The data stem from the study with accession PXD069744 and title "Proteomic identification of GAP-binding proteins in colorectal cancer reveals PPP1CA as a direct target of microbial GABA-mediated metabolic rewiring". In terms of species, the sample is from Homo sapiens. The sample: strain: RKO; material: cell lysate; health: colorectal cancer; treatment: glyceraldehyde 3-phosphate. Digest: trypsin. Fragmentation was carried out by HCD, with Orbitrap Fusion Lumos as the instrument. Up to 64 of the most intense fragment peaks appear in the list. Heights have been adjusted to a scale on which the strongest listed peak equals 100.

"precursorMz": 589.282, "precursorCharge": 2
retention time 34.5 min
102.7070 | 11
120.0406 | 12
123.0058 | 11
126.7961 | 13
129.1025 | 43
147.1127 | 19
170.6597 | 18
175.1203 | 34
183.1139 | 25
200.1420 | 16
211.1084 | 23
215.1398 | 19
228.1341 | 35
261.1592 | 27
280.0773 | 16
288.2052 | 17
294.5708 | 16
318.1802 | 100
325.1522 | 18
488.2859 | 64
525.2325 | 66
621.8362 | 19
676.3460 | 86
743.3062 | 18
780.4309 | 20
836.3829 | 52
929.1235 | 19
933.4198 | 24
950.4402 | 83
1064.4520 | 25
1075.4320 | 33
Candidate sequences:
- LNNC(+57.02)GMGIGGGK | 99%
Intensity explained: 52%
Bonds covered: 8 of 11
Order taken from the database: G5-M6, G7-I8
Identified fragments:
129.1025	y1-H2O
147.1127	y1
200.1420	a2
211.1084	b2-NH3
228.1341	b2
261.1592	y3
318.1802	y4
325.1522	b3-NH3
488.2859	y6
676.3460	y8
836.3829	y9
1064.4520	y11